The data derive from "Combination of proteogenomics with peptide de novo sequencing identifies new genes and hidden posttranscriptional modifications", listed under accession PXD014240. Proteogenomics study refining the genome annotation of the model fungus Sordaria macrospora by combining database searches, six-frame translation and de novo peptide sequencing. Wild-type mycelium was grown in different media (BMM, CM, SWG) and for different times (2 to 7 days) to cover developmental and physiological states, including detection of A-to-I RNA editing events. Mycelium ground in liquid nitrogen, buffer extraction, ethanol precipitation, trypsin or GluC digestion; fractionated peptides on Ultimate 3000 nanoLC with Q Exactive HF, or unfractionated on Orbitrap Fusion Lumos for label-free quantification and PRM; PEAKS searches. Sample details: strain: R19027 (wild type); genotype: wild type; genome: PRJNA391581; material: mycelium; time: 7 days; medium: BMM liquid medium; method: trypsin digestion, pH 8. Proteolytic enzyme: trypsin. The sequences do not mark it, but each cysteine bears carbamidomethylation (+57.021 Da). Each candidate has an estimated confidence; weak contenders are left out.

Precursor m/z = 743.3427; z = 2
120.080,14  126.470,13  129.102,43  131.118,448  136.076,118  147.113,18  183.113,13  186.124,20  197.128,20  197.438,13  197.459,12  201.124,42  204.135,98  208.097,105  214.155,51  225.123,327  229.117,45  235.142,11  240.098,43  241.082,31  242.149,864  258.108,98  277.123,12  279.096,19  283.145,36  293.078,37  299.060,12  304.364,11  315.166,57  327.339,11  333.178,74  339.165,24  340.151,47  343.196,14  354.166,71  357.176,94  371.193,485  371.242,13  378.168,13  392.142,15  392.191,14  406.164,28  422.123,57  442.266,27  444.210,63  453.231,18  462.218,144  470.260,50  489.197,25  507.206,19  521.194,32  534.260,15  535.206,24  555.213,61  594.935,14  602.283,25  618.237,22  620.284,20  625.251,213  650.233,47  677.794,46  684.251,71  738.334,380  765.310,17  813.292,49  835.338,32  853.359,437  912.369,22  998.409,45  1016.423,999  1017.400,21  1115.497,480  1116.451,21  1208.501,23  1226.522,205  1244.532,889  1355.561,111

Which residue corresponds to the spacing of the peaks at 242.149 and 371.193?
The step is 129.044; glutamate (E) has residue mass 129.043 and matches it.

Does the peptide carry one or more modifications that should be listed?
Yes, this peptide has dioxidation on M8.

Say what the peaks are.
y1-H2O (129.10) | imm(Y) (136.08) | y1 (147.11) | y2-H2O (186.12) | internal EV-CO (201.12) | y2 (204.14) | a2 (214.16) | b2-NH3 (225.12) | internal EV (229.12) | internal QE-H2O (240.10) | b2 (242.15) | internal QE (258.11) | internal LM[Dioxidation] (277.12) | internal YD (279.10) | internal M[Dioxidation]E (293.08) | y3-H2O (315.17) | y3 (333.18) | internal QEV-H2O (339.17) | a3 (343.20) | b3-NH3 (354.17) | internal QEV (357.18) | b3 (371.19) | internal VYD (378.17) | internal LM[Dioxidation]E (406.16) | internal M[Dioxidation]EE (422.12) | a4 (442.27) | y4-H2O (444.21) | b4-NH3 (453.23) | y4 (462.22) | b4 (470.26) | internal EVYD (507.21) | internal DLM[Dioxidation]E (521.19) | internal LM[Dioxidation]EE (535.21) | internal YDLM[Dioxidation] (555.21) | y5 (625.25) | y11-H2O++ (677.79) | y6 (738.33) | y7 (853.36) | y8-H2O (998.41) | y8 (1016.42) | y9 (1115.50) | y10-H2O (1226.52) | y10 (1244.53) | y11-NH3 (1355.56)

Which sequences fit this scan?
1) LQEVYDLM[Dioxidation]EEGK [0.90]

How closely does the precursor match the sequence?
Calculated m/z: 743.3425; error: +0.2 ppm.

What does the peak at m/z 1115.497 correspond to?
Peak at m/z 1115.497, assigned y9: the last 9 residues (VYDLMEEGK), charge 1+.

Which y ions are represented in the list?
y1, y2, y3, y4, y5, y6, y7, y8, y9 and y10.

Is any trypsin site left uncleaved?
Zero missed sites.